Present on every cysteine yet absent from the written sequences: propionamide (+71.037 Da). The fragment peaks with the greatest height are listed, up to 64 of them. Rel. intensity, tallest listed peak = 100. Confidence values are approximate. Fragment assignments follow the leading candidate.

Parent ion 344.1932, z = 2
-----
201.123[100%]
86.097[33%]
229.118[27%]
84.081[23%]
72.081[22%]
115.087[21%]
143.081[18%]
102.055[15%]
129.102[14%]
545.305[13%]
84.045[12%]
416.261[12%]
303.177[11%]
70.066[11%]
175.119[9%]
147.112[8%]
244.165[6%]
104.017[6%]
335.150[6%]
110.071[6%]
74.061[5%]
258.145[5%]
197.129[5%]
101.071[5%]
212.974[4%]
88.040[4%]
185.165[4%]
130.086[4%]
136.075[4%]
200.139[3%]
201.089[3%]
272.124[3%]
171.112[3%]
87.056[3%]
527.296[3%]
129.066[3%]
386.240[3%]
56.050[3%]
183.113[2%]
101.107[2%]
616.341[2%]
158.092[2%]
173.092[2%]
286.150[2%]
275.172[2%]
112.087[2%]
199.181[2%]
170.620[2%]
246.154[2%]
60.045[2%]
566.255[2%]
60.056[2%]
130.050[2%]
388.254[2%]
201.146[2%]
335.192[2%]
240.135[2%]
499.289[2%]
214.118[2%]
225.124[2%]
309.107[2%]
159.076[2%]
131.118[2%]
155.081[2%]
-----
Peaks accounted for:
y1 +R 175.119
y2 +A 246.154
y3 +G 303.177
y4 +L 416.261
y5 +E 545.305
y6 +A 616.341
b2 +AA 143.081
b3 +E 272.124
y1-NH3 158.092
y3-NH3 286.150
y5-H2O 527.296
a2 115.087
immonium E-H2O 84.045
immonium L/I 86.097
immonium E 102.055
immonium R-NH3 112.087
Assignment: AAELGAR [very high, 99%]
Precursor error: +1.0 ppm; Cleavages seen: 6 of 6; From protein: Glutathione reductase (GSR, E1BKZ1); Species: Bos taurus

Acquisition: Organism of origin: Bos taurus. Experimental condition: strain: German Holstein; material: kidney cortex and medulla; medium: total mixed ration, 15% crude protein. Digested with trypsin. Source instrument: Q Exactive HF.